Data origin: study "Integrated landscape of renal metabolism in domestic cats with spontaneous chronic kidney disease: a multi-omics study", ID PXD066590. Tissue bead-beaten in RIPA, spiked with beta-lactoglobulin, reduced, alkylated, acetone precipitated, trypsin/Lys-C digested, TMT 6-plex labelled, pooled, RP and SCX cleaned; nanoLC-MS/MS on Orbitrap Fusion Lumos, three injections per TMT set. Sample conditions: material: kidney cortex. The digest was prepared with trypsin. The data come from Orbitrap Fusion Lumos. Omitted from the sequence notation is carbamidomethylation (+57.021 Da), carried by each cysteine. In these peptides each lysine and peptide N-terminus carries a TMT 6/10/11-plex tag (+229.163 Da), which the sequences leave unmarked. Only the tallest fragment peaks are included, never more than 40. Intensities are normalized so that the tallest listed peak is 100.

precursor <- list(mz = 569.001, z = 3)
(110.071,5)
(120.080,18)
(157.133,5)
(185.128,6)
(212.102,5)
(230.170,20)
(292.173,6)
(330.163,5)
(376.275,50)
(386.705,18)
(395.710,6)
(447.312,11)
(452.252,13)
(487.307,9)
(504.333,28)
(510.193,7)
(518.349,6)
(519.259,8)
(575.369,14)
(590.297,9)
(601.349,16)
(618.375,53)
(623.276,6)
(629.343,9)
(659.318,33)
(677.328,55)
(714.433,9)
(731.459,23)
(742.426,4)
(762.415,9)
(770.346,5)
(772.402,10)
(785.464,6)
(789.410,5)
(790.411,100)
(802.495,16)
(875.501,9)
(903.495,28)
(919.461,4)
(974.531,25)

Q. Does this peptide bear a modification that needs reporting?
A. No modification to report.

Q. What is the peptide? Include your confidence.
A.
- SSDASLLALNQK (prob. 99%)

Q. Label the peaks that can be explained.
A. internal LA-CO at 157.133, internal LA at 185.128, whole tag at 230.170, y1 at 376.275, y2-NH3 at 487.307, y2 at 504.333, b3 at 519.259, b4 at 590.297, y3-NH3 at 601.349, y3 at 618.375, b5-H2O at 659.318, b5 at 677.328, y4-NH3 at 714.433, y4 at 731.459, a6 at 762.415, b6-H2O at 772.402, y5-NH3 at 785.464, b6 at 790.411, y5 at 802.495, a7 at 875.501, b7 at 903.495, b8 at 974.531

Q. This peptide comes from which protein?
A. Plasmalemma vesicle associated protein (PLVAP, A0ABI8A7S7), residues 152 to 163.

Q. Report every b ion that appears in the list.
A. b3, b4, b5, b6, b7 and b8.

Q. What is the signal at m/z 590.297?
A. The ion observed at m/z 590.297 is b4. It represents the first 4 residues (SSDA), charge 1+.

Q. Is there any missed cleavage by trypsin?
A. None were missed.